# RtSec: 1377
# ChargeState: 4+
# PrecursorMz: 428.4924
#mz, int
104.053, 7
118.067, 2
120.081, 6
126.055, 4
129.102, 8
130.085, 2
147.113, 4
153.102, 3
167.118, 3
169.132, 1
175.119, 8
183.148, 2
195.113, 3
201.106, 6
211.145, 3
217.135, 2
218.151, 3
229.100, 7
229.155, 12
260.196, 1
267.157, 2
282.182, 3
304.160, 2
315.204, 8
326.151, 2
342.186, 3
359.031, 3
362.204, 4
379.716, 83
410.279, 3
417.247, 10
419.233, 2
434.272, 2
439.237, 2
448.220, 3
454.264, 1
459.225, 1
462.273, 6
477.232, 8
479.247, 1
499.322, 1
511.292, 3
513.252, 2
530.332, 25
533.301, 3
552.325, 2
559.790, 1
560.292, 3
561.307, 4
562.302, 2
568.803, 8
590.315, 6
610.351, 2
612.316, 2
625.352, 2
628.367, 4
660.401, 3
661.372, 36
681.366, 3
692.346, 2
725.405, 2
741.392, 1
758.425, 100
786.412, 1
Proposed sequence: KVSFIDNFVKKEEK
Match confidence: 90%
Chemical formula: C79H127N19O23
Calculated monoisotopic mass: 1709.9352 Da
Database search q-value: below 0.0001
Source protein: peptidylprolyl isomerase (slyD, Q6LZQ2)
Residues: 213-226
Protein's organism: Methanococcus maripaludis
Measured neutral mass: 1709.940 Da
Order not shown by the fragments: K1-S3, F8-K10, K11-E13
Interpreted peaks:
mz,ion
568.803,y9(2+)
315.204,b3
129.102,y1-H2O
120.081,immonium F
462.273,b4
147.113,y1
560.292,y9-NH3(2+)
511.292,y8(2+)
211.145,b2-NH3
533.301,y4
625.352,y10(2+)
130.085,y1-NH3
559.790,y9-H2O(2+)
786.412,b7-H2O
454.264,y7(2+)

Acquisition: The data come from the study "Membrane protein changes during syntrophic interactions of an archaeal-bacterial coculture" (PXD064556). The study's record names Nitratidesulfovibrio vulgaris str. Hildenborough and Methanococcus maripaludis S2. Protease: trypsin. Setup: Orbitrap Exploris 480, HCD.